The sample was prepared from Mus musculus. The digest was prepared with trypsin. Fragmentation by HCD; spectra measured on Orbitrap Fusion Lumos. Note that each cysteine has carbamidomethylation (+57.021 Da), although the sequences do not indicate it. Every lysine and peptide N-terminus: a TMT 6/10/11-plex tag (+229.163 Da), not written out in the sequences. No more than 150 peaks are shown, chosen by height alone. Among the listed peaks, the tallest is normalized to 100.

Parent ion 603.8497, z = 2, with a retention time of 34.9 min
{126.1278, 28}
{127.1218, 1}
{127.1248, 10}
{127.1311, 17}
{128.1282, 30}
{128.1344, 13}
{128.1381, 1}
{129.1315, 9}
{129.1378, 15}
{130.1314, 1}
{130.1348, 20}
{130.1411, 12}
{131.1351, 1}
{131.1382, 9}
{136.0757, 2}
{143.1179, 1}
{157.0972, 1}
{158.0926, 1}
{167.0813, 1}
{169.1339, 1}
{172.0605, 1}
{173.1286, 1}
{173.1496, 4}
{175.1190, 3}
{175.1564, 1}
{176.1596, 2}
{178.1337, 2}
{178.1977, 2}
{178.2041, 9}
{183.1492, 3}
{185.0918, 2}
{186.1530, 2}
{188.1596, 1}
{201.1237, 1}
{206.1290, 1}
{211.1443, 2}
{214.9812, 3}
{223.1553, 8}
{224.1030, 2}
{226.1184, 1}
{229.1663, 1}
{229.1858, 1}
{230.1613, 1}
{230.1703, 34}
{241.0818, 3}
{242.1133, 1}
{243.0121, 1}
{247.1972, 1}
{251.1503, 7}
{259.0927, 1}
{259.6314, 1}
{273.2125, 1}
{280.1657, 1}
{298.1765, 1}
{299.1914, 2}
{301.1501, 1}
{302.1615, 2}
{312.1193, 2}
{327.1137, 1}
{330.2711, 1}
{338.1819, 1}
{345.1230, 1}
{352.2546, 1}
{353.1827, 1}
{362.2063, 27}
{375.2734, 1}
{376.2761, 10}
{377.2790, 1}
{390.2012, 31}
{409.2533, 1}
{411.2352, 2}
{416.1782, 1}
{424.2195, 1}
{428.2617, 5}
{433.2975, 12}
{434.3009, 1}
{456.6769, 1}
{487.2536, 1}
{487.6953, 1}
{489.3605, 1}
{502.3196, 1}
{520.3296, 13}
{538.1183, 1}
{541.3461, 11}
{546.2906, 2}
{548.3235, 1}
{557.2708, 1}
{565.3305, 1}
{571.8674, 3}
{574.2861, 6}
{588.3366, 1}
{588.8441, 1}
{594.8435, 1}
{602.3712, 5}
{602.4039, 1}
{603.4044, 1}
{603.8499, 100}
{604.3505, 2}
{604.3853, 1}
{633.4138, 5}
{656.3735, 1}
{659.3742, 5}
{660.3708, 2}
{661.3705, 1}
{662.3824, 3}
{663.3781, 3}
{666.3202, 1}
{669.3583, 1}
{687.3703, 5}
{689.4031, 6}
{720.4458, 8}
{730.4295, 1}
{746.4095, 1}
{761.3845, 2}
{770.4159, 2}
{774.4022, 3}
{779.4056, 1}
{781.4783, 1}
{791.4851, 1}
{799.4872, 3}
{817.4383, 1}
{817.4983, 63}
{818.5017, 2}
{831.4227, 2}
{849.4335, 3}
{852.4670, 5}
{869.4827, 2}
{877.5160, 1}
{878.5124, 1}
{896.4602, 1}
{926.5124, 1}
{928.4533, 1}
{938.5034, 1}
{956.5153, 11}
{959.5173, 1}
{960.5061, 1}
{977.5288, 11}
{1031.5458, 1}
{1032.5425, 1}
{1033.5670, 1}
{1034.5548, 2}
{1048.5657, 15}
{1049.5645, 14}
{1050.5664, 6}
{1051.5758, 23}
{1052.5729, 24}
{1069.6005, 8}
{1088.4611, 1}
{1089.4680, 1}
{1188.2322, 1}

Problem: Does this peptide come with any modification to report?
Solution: No.

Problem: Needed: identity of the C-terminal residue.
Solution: Residue: lysine (K).

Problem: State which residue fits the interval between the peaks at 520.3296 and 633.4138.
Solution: The residue matching the gap of 113.0842 is leucine or isoleucine (L/I), residue mass 113.0841.

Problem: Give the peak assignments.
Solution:
y1 376.28
y2 433.30
y3 520.33
y4 633.41
y5 720.45
y6 817.50
y6 2+ 409.25
b1 390.20
b2 487.25
b3 574.29
b4 687.37
b5 774.40
b6 831.42
y3-H2O 502.32
y6-H2O 799.49
b4-H2O 669.36
a1 362.21
a3 546.29
a4 659.37
a5 746.41
parent-H2O 2+ 594.84
parent 2+ 603.85
internal PS-CO 157.10
internal PS-H2O 167.08
internal SL-CO 173.13
internal PS 185.09
internal SL 201.12
internal PSL-H2O 280.17
internal PSL 298.18
whole tag 230.17
reporter ion 126.13
reporter ion 127.12
reporter ion 127.12
reporter ion 127.13
reporter ion 128.13
reporter ion 128.13
reporter ion 128.14
reporter ion 129.13
reporter ion 129.14
reporter ion 130.13
reporter ion 130.13
reporter ion 130.14
reporter ion 131.14
reporter ion 131.14
y1 M+1 377.28
y2 M+1 434.30
parent 2+ M+1 604.35
y6 M+1 818.50

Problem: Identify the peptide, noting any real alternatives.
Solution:
* CPSLSGK | 0.99

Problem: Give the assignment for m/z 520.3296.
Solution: The peak at m/z 520.3296 is assigned to y3, which represents the last 3 residues (SGK), charge 1+.

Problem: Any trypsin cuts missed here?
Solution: No.

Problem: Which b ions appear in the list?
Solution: b1, b2, b3, b4, b5 and b6.

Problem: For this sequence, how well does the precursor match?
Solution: theoretical_mz=603.8495; error=+0.4 ppm.